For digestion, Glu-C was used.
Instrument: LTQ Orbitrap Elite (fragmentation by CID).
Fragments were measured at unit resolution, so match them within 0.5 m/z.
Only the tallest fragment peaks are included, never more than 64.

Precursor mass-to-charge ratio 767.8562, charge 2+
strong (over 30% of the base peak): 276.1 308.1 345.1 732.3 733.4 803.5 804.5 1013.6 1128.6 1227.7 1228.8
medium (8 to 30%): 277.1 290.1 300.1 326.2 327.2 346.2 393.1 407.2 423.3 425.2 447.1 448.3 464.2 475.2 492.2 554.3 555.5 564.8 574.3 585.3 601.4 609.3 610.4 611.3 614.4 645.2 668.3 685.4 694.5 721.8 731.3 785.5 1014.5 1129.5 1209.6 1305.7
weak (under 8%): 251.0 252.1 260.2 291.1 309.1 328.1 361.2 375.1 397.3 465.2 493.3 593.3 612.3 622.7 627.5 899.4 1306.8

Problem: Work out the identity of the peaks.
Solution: 290.1: y2-H2O; 308.1: y2; 407.2: y3; 564.8: b11++; 601.4: b6; 614.4: b12++; 694.5: b13++; 732.3: y6; 733.4: y6 M+1; 785.5: b8-H2O; 803.5: b8; 804.5: b8 M+1; 1013.6: b10; 1014.5: b10 M+1; 1128.6: b11; 1129.5: b11 M+1; 1209.6: b12-H2O; 1227.7: b12; 1228.8: b12 M+1; 1305.7: y12; 1306.8: y12 M+1

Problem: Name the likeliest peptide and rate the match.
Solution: TKAKGDSDPLDVC(cam)E, probability 0.99